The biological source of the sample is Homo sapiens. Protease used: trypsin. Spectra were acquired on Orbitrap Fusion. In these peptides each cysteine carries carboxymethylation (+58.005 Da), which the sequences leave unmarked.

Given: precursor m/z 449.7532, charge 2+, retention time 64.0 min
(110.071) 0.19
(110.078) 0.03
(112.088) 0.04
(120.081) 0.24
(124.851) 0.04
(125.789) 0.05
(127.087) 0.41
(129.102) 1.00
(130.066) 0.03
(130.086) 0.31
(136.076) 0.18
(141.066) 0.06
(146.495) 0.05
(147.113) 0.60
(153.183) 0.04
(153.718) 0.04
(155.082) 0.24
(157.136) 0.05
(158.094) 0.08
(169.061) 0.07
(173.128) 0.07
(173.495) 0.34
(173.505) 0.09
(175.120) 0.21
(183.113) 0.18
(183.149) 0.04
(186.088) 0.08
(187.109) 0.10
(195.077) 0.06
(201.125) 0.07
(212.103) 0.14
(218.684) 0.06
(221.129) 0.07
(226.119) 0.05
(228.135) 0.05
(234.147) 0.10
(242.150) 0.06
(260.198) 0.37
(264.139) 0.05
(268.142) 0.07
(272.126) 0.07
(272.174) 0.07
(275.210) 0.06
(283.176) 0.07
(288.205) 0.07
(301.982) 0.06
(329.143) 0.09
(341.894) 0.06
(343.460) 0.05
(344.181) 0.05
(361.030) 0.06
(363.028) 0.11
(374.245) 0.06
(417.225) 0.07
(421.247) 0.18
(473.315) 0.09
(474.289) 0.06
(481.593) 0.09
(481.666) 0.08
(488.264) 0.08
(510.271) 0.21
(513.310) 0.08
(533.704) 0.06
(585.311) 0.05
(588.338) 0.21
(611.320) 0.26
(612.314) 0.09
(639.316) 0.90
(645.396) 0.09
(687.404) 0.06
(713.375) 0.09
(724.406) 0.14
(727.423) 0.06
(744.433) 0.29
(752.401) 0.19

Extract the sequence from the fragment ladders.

At charge 2+, a precursor m/z of 449.7532 gives a neutral mass of 897.492 Da.

y series (read from the C-terminus; start 19.018, water plus a proton):
y1 147.113: +128.095 = K
y2 260.198: +113.085 = L/I
y3 374.245: +114.047 = N
y4 473.315: +99.070 = V
y5 588.338: +115.023 = D
y6 687.404: +99.066 = V
y7 744.433: +57.029 = G
Delta (MH+ - last y): 154.07 = maybe G + P; order not shown

For the b series, read from the N-terminus and start from a proton (1.007):
b2 155.082: +154.075 = maybe G + P; order not shown
b3 212.103: +57.021 = G
b 639.316: +427.213 = unidentified residues
b 752.401: +113.085 = L/I
MH+ less water exceeds the last b ion by 128.09, corresponding to K

So far the sequence reads [gap 154.075]GVDVNLK, with masses in place of the unread parts. Each L may be isoleucine.

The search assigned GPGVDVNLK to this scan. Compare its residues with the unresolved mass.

154.075 = GP (calculated 154.074)
The peptide's calculated mass is 897.492 Da.

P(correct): 0.99
Identified fragments:
- y1, 147.113
- y2, 260.198
- y3, 374.245
- y4, 473.315
- y5, 588.338
- y6, 687.404
- y7, 744.433
- y8++, 421.247
- b2, 155.082
- b3, 212.103
- b7, 639.316
- b8, 752.401
- y1-H2O, 129.102
- y1-NH3, 130.086
- a2, 127.087
- a7, 611.320
- a8, 724.406
- internal GVD, 272.126